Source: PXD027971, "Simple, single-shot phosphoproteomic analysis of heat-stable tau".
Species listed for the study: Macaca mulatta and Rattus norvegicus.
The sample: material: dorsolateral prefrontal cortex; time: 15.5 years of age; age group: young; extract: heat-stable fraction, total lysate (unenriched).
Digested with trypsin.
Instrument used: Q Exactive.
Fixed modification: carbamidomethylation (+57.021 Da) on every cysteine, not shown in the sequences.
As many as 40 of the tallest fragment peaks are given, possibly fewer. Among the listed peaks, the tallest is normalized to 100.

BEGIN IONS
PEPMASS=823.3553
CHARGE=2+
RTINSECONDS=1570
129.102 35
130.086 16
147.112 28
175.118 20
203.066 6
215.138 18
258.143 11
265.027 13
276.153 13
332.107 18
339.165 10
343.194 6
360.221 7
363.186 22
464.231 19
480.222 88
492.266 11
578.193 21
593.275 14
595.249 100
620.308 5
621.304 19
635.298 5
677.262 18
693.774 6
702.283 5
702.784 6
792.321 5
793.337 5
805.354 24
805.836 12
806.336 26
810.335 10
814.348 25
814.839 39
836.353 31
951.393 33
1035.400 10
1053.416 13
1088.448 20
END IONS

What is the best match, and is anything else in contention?
ELNSNHDGADETSEK
Assignment confidence: fairly high, 90%
Other candidates: none in contention

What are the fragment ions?
129.102 = y1-H2O, 130.086 = y1-NH3, 147.112 = y1, 215.138 = a2, 258.143 = y2-H2O, 276.153 = y2, 339.165 = b3-H2O, 363.186 = y3, 464.231 = y4, 593.275 = y5, 677.262 = b13-NH3 2+, 693.774 = y13-NH3 2+, 702.283 = y13 2+, 702.784 = y13 2+ M+1, 792.321 = b7-H2O, 810.335 = b7, 814.348 = parent-H2O 2+, 814.839 = parent-NH3 2+, 836.353 = y8, 951.393 = y9, 1035.400 = b10-H2O, 1053.416 = b10, 1088.448 = y10

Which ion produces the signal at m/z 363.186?
m/z 363.186 is due to y3, that is, the last 3 residues (SEK), charge 1+.

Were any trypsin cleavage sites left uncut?
No site was missed.